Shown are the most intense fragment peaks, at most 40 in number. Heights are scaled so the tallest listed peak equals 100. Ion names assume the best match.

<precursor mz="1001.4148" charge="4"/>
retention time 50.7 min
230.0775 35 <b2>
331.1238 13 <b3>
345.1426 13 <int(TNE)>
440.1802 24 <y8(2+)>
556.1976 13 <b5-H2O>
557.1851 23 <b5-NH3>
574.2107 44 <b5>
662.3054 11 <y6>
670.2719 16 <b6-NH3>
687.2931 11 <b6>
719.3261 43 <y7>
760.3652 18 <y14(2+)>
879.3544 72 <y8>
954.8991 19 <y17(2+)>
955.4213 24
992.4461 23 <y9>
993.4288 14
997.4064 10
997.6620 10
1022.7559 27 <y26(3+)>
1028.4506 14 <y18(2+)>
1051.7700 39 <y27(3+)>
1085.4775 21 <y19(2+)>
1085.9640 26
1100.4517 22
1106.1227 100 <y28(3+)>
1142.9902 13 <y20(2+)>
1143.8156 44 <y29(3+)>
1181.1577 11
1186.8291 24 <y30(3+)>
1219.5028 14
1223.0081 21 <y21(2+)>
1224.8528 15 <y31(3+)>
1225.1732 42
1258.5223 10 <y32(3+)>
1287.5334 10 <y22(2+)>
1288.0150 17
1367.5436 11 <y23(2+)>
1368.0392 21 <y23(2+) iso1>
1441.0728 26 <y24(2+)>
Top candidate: DNTNEIYSGKFC[Carbamidomethyl]EC[Carbamidomethyl]DNFNC[Carbamidomethyl]DRSNGLIC[Carbamidomethyl]GGNGVC[Carbamidomethyl]R (0.99)
Modifications: carbamidomethylation on C12, carbamidomethylation on C14, carbamidomethylation on C19, carbamidomethylation on C27 and carbamidomethylation on C33; Calculated mass: 4001.6244 Da; Explained intensity: 80%; Taxon: Mus musculus

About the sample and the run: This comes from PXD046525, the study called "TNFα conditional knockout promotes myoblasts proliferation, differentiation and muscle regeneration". Sampled organism(s): Mus musculus. Digestion: trypsin. Acquired on Orbitrap Exploris 480 with HCD.